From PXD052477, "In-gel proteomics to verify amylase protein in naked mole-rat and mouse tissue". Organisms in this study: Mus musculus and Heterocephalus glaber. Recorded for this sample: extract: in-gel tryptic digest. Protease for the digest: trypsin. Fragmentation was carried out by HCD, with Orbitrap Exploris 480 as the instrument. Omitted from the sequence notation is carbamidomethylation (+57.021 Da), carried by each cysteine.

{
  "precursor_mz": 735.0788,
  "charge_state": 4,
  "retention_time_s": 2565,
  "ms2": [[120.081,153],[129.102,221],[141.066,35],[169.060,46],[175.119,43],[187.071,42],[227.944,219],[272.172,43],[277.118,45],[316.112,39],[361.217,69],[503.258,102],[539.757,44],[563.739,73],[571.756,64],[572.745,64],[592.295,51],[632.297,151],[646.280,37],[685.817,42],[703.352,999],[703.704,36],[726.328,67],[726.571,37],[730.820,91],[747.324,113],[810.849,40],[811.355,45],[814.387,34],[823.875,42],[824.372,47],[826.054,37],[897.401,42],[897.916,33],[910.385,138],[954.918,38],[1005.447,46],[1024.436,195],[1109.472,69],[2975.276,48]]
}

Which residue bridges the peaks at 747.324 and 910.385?
The gap equals 163.061 and corresponds to tyrosine (Y), which has a residue mass of 163.063.

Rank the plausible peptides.
EGEFEKAHTDFFEAFKNYDESGSPR
Est. probability: 0.99
Competing matches: none in contention

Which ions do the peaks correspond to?
y9 1024.436
F immonium 120.081
y6 632.297
y8 910.385
y7 747.324
y5 503.258
precursor-NH3++++ 730.820
b10-H2O++ 563.739
b10++ 572.745
y14++ isotope 824.372
b2-H2O 169.060
y17++ 1005.447
internal-EF 277.118
b14-NH3++ 811.355
y1 175.119
y2 272.172
y15++ 897.401
y12++ 685.817
b2 187.071
y14++ 823.875
b14-H2O++ 810.849
b3 316.112
y16++ 954.918
b11++ 646.280

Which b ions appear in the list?
b2, b3, b10 and b11.

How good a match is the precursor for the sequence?
The computed m/z is 735.0795; the error is therefore -1.0 ppm.